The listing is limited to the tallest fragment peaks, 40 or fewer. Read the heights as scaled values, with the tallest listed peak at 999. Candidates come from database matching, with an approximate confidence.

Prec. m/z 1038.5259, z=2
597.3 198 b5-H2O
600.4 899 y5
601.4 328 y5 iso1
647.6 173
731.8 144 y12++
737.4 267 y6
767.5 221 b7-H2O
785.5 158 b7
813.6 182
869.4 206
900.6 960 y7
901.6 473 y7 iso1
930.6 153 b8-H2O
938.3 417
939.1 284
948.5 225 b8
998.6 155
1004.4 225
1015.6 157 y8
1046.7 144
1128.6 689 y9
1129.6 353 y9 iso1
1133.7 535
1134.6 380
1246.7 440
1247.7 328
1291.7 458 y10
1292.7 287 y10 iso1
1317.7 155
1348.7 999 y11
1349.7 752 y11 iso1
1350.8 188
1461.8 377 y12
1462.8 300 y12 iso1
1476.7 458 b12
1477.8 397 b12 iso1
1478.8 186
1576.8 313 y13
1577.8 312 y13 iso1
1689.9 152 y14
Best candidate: SIWLDLGYIDYHPDQIK
Confidence: confident
Chemical formula: C98H142N22O28; Theoretical neutral mass: 2075.0364 Da; Explained intensity: 72%; Cleavages seen: 10 of 16; Stretches of unproven order: S1-W3, P13-K17

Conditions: Proteins were cut into peptides with trypsin. Instrument of acquisition: LTQ Orbitrap Velos. Expect fragment mass errors of up to 0.5 m/z.